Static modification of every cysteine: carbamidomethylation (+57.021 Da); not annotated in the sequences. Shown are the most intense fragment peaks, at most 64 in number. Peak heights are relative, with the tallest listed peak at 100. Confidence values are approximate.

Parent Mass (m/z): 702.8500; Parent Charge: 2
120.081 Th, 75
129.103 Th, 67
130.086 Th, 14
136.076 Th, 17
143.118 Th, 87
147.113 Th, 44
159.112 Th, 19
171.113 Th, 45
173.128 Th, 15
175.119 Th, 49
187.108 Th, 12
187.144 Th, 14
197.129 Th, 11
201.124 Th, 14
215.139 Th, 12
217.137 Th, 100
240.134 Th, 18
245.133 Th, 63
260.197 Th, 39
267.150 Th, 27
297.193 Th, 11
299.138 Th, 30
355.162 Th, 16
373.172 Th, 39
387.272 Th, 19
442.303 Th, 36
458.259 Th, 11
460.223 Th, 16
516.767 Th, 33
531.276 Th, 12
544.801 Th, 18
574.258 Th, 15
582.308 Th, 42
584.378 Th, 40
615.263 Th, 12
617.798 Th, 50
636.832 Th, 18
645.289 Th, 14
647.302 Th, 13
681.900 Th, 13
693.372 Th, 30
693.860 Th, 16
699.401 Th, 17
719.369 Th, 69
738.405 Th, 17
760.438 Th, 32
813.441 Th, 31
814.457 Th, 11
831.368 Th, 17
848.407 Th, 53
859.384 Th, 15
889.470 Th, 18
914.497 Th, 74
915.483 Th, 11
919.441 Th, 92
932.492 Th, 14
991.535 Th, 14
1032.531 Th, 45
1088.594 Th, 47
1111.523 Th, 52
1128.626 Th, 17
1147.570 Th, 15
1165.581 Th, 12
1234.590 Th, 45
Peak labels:
175.119: y1
582.308: y4
719.369: y5
848.407: y6
919.441: y7
460.223: y7++
1032.531: y8
516.767: y8++
1234.590: y10
617.798: y10++
171.113: b2
373.172: b4
240.134: b3-H2O
355.162: b4-H2O
143.118: a2
136.076: imm Y
Match: GISDLAQ(deam)HYLMR
Certainty: 99%
Close rivals: none in contention
Modified residues: deamidation on Q7
Chemical formula: C61H97N17O19S
Intensity explained: 37%
Cleavages seen: 7 of 11
Source protein: T-complex protein 1 subunit gamma (CCT3, P49368)
Residues: 295-306
Taxon: Homo sapiens
Order not shown by the fragments: G1-I2, S3-D4, Y9-M11

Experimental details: Sample source (organism): Homo sapiens. The sample was digested using trypsin. Fragmentation used: HCD.